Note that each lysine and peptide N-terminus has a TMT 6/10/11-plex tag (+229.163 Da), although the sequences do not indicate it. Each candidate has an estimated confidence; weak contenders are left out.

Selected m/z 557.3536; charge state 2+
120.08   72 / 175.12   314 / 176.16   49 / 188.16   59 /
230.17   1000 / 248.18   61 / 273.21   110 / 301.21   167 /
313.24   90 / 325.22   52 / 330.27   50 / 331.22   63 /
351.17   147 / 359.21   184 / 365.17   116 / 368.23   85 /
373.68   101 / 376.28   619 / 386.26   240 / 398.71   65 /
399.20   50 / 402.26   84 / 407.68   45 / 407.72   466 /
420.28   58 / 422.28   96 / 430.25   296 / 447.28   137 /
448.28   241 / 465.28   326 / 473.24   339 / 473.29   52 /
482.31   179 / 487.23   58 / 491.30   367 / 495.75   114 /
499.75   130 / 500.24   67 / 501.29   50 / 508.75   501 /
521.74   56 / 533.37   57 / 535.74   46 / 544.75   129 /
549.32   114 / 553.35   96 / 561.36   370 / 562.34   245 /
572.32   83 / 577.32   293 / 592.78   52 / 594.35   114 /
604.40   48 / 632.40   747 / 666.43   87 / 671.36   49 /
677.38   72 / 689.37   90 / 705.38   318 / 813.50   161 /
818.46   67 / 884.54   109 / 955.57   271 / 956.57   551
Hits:
  AFLAPPIR (confidence 0.98)
Modifications: only the fixed ones; Formula: C51[13C]4H89N12[15N]O11; Monoisotopic mass: 1112.6909 Da; Mass error: +1.6 ppm; Bonds covered: 5 of 7; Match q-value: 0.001; Protein: asparaginase (CG-6428, Q9W4N6); Protein positions: 301-308; Species: Drosophila melanogaster
Interpreted peaks: 120.08 [imm. F], 175.12 [y1], 230.17 [cleaved tag], 273.21 [a1], 301.21 [b1], 368.23 [y3-NH3], 420.28 [a2], 448.28 [b2], 465.28 [y4-NH3], 482.31 [y4], 533.37 [a3], 553.35 [y5], 561.36 [b3], 604.40 [a4], 632.40 [b4], 666.43 [y6], 813.50 [y7]

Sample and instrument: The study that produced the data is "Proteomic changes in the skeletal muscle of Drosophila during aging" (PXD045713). Organism of origin: Drosophila melanogaster. Recorded for this sample: run type: fraction series; strain: w1118; material: thorax (skeletal muscle), male; mixed conditions: age 1 week and 8 weeks; fraction: 15. The protease here was trypsin. MS/MS on Orbitrap Fusion, fragmentation by HCD.